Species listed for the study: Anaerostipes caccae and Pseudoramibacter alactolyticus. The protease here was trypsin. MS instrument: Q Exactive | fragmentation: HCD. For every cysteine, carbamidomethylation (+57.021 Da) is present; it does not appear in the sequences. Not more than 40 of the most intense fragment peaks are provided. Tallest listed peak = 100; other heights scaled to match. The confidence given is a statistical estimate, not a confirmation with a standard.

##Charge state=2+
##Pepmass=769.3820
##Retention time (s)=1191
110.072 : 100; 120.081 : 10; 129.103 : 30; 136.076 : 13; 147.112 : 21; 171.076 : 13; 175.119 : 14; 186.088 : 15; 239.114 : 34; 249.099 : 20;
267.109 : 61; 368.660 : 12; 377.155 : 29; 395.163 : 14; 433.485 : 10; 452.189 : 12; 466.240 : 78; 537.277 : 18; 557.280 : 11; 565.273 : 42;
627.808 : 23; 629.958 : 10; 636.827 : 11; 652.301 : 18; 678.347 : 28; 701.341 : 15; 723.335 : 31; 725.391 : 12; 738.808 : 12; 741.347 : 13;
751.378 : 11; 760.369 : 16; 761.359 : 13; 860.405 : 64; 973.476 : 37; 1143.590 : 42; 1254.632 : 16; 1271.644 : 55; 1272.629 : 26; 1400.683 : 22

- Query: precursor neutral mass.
  1536.749 Da [(m/z − 1.00728) × 2].

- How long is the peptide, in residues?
  14 residues in total.

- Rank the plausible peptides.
  * HEQGLIHAADGYAR (confident, 99%)

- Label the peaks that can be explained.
  Imm-H (110.072) | y4 (466.240) | y8 (860.405) | b2 (267.109) | y12 (1271.644) | y11 (1143.590) | b5 (565.273) | y9 (973.476) | a2 (239.114) | y7 (723.335) | b3-H2O (377.155) | b6 (678.347) | y12-NH3(2+) (627.808) | y13 (1400.683) | b2-H2O (249.099) | a5 (537.277) | y6 (652.301) | precursor-H2O(2+) (760.369) | y12-NH3 (1254.632) | QG internal (186.088) | b3 (395.163) | y1 (175.119) | Imm-Y (136.076) | b4 (452.189)

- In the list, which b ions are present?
  b2, b3, b4, b5 and b6.